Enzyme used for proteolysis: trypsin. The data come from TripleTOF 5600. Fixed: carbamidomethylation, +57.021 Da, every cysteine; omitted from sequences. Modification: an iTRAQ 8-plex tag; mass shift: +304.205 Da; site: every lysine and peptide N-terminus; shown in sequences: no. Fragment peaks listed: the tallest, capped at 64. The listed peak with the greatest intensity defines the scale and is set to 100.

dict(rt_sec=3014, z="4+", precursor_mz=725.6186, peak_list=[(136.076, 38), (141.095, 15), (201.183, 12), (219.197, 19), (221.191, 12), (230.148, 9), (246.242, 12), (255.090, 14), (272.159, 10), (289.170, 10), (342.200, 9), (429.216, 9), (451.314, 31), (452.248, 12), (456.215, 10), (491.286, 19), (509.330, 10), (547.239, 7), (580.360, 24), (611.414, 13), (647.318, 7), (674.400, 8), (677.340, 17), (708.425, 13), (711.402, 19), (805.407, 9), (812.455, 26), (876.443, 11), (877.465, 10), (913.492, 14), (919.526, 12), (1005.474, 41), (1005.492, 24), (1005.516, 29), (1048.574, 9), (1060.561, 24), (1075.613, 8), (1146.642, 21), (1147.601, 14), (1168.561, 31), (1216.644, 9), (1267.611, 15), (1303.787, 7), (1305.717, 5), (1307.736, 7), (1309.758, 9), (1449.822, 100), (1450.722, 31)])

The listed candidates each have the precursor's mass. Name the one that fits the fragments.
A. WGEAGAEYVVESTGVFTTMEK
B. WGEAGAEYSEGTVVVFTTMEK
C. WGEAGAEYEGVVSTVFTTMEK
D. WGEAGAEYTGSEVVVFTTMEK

A, WGEAGAEYVVESTGVFTTMEK. Ion matches (b and y): 13 for A, 11 for B, 11 for C and 11 for D.

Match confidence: 0.99
Interpreted peaks:
immonium Y	136.076
y(1)	451.314
b(8)	1168.561
y(4)	812.455
y(6)	1060.561
y(2)	580.360
b(7)	1005.492
y(3)	711.402
b(1)	491.286
b(9)	1267.611
y(5)	913.492
b(6)	876.443
b(5)	805.407
y(8)	1216.644